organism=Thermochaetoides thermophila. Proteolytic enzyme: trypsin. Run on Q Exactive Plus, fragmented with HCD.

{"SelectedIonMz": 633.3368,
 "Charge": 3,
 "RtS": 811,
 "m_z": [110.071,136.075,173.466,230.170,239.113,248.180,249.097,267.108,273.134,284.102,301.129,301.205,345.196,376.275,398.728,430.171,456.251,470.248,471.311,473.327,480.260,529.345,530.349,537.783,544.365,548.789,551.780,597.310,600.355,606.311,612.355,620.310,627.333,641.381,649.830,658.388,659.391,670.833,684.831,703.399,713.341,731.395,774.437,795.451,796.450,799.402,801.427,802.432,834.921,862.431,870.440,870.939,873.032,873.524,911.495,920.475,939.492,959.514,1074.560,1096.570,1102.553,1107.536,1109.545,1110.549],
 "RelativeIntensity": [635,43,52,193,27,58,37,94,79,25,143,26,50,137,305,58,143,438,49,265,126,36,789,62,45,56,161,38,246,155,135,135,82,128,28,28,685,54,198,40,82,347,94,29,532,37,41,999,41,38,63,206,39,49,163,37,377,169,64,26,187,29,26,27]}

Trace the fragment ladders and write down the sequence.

The precursor sits at m/z 633.3368 with charge 3+, so the neutral mass is 1896.989 Da.

For the y series, read from the C-terminus and start from water plus a proton (19.018):
y1 376.275: +357.257 = K(+229.16)
y2 473.327: +97.052 = P
y3 530.349: +57.022 = G
y4 659.391: +129.042 = E
y5 796.450: +137.059 = H
y6 959.514: +163.064 = Y
y7 1096.570: +137.056 = H
How far from the last y ion to MH+? 801.43 = an open gap

The b series is read from the N-terminus and starts from a proton (1.007):
b1 301.205: +300.198 = A with the terminal +229.16
b3 471.311: +170.106 = tentatively A + V, or G + L/I, order unknown
b4 600.355: +129.044 = E
b5 731.395: +131.040 = M
b6 802.432: +71.037 = A
b7 939.492: +137.060 = H
b8 1102.553: +163.061 = Y

So far the sequence reads (tmt)-A{170.106}EMAHYHEGPK(tmt), with masses in place of the unread parts.

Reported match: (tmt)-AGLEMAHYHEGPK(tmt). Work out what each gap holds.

170.106: GL, 170.106 by calculation
Total: 1896.992 Da calculated, 1896.989 Da from the precursor.

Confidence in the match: 99%
Ion assignments:
376.28,y1
473.33,y2
530.35,y3
659.39,y4
796.45,y5
398.73,y5++
959.51,y6
480.26,y6++
1096.57,y7
548.79,y7++
649.83,y9++
799.40,y12++
301.21,b1
471.31,b3
600.36,b4
731.40,b5
802.43,b6
939.49,b7
470.25,b7++
1102.55,b8
551.78,b8++
620.31,b9++
684.83,b10++
713.34,b11++
641.38,y4-H2O
703.40,a5
774.44,a6
911.50,a7
1074.56,a8
627.33,precursor-H2O+++
239.11,internal-HE-CO
249.10,internal-HE-H2O
267.11,internal-HE
273.13,internal-HY-CO
301.13,internal-HY
430.17,internal-YHE
110.07,imm(H)
136.08,imm(Y)
230.17,cleaved tag